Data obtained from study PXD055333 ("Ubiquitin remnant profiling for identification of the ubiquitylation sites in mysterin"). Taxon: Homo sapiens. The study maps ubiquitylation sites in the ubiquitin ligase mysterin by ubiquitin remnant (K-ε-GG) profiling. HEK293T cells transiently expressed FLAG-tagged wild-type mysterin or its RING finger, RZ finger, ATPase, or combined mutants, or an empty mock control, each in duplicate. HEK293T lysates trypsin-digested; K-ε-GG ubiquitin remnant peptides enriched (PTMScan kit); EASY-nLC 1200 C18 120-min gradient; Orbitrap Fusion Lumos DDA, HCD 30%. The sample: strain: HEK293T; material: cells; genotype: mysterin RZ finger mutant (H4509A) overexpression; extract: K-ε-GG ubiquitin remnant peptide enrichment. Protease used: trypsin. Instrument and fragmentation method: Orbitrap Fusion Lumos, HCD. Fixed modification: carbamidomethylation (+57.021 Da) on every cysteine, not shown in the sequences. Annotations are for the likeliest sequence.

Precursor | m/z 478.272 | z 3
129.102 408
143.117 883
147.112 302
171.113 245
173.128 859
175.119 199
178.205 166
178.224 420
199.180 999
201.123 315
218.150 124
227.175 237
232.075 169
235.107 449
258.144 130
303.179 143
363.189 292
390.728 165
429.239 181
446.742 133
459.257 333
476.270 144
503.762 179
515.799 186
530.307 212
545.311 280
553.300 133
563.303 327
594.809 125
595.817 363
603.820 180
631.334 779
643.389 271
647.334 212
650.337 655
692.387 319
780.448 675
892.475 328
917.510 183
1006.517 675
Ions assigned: 147.112 is y1, 363.189 is y3, 476.270 is y4, 563.303 is y5, 650.337 is y6, 892.475 is y7, 446.742 is y7^2, 1006.517 is y8, 503.762 is y8^2, 553.300 is y9^2, 603.820 is y10^2, 227.175 is b2, 129.102 is y1-H2O, 258.144 is y2-H2O, 594.809 is y10-H2O^2, 199.180 is a2
Assignment: LLTVNK[+114.0429]SSLSEK
Posterior probability: 0.99
Runners-up: none in contention
Modified residues: a diglycine remnant of ubiquitin on K6
Molecular formula: C61H109N17O22
Matched intensity: 39%
Cleavages seen: 9 of 11
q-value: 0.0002
Organism: Homo sapiens
Residues whose order the peaks leave open: S10-E11
Likely co-fragmented peptide: GLACLHHLQNLR/3 at m/z 477.93, with 171.113 is b2, 175.119 is y1, 530.307 is y4, 643.389 is y5, 780.448 is y6, 917.510 is y7